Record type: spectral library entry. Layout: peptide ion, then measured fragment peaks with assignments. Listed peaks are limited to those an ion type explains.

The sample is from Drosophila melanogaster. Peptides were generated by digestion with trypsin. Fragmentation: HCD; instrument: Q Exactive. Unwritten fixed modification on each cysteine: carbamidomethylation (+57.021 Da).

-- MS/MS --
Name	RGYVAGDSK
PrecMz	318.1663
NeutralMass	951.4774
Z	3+
#;mz;Relative intensity;assignment
1;101.071;3;int. AG-CO
2;101.108;5;K immonium
3;112.087;5;R-NH3 immonium
4;129.066;6;int. AG
5;129.102;53;y1-H2O
6;130.086;22;y1-NH3
7;136.076;29;Y immonium
8;143.118;4;int. VA-CO
9;147.113;32;y1
10;171.113;5;int. VA
11;173.056;4;int. GD
12;186.136;7;a2
13;197.103;11;b2-NH3
14;214.130;30;b2
15;216.134;16;y2-H2O
16;217.118;3;y2-NH3
17;234.145;58;y2
18;244.093;5;int. AGD
19;260.088;3;int. GDS
20;349.200;100;a3
21;360.168;3;b3-NH3
22;377.193;65;b3
23;388.184;4;y4-H2O
24;406.193;15;y4
25;448.267;48;a4
26;459.219;3;y5-H2O
27;476.262;17;b4
28;477.226;16;y5
Confidence: very high

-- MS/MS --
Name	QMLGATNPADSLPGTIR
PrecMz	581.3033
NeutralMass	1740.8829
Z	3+
#;mz;Relative intensity;assignment
1;101.072;10;a1
2;104.053;17;M immonium
3;141.103;12;int. PA-CO
4;155.083;7;int. PG
5;158.093;9;y1-NH3
6;169.098;12;int. PA
7;175.119;27;y1
8;184.109;6;int. NP-CO
9;187.144;12;int. TI-CO
10;197.128;7;int. TI-H2O
11;212.103;8;int. NP
12;215.140;7;int. TI
13;232.112;7;a2
14;242.151;8;int. LGA
15;256.130;13;int. PGT
16;260.106;12;b2
17;272.167;6;y5++
18;284.125;23;int. PAD
19;288.203;6;y2
20;356.163;7;b3-NH3
21;369.212;7;int. LPGT
22;373.190;6;b3
23;413.187;10;b4-NH3
24;446.271;16;y4
25;526.302;16;y5-NH3
26;543.325;100;y5
27;656.415;7;y6
28;698.329;17;b7-H2O
29;716.333;6;b7
30;743.450;24;y7
31;858.474;27;y8
Confidence: very high

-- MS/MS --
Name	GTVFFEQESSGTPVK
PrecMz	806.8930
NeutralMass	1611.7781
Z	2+
#;mz;Relative intensity;assignment
1;101.072;6;Q immonium
2;120.081;95;F immonium
3;129.102;29;y1-H2O
4;130.086;19;y1-NH3
5;131.082;6;a2
6;141.066;14;b2-H2O
7;147.113;40;y1
8;159.077;17;b2
9;169.133;23;int. PV-CO
10;173.129;6;int. TV-CO
11;197.128;20;int. PV
12;201.124;4;int. TV
13;219.149;19;int. VF-CO
14;240.099;10;int. EQ-H2O
15;240.134;94;b3-H2O
16;246.182;10;y2
17;247.144;14;int. VF
18;249.123;8;int. FE-CO
19;258.109;15;int. EQ
20;258.145;21;b3
21;267.149;34;int. FF-CO
22;277.118;14;int. FE
23;295.144;17;int. FF
24;325.225;7;y3-H2O
25;343.233;100;y3
26;387.205;5;b4-H2O
27;405.174;7;int. FEQ
28;424.185;4;int. FFE
29;444.283;13;y4
30;483.295;7;y5-H2O
31;501.303;11;y5
32;588.336;16;y6
33;675.367;26;y7
34;786.399;8;y8-H2O
35;804.400;18;y8
36;914.457;6;y9-H2O
37;915.439;14;y9-NH3
38;932.461;15;y9
39;1043.495;12;y10-H2O
40;1061.509;17;y10
41;1208.574;16;y11
42;1355.648;7;y12
Confidence: very high